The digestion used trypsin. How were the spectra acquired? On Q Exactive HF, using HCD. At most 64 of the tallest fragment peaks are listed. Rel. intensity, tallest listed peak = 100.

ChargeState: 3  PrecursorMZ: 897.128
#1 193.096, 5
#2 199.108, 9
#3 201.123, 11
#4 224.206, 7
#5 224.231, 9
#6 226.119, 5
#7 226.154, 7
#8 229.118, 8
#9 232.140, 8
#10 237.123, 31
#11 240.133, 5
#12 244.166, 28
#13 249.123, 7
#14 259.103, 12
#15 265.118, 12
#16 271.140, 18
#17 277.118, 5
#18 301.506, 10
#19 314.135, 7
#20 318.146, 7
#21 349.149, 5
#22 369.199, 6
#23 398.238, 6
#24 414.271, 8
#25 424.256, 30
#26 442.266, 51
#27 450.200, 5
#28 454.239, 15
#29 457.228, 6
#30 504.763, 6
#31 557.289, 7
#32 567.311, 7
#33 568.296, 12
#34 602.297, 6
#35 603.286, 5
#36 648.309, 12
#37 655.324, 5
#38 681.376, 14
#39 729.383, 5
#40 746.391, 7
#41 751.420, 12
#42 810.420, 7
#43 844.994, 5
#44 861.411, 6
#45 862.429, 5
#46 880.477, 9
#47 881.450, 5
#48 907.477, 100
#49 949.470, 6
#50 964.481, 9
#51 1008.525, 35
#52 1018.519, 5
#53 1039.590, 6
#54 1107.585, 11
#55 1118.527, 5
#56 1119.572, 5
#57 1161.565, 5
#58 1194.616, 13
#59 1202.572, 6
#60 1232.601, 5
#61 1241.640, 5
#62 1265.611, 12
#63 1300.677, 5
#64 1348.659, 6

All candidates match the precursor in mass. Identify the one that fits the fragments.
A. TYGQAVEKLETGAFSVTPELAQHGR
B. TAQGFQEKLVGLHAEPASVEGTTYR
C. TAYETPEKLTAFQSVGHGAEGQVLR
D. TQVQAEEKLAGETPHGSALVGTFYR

A, that is, TYGQAVEKLETGAFSVTPELAQHGR.

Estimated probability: 99%
Peaks accounted for:
- 907.477: y8
- 1008.525: y9
- 237.123: a2
- 454.239: y8^2+
- 681.376: y6
- 1194.616: y11
- 265.118: b2
- 568.296: y5
- 1107.585: y10
- 201.123: int(VT)
- 199.108: int(TP)
- 229.118: int(VE)
- 232.140: y2
- 810.420: y7
- 369.199: y3
- 1348.659: b13
- 602.297: b6-H2O
- 504.763: y9^2+
- 349.149: int(YGQ)
- 1119.572: b10
- 603.286: b6-NH3
- 450.200: b4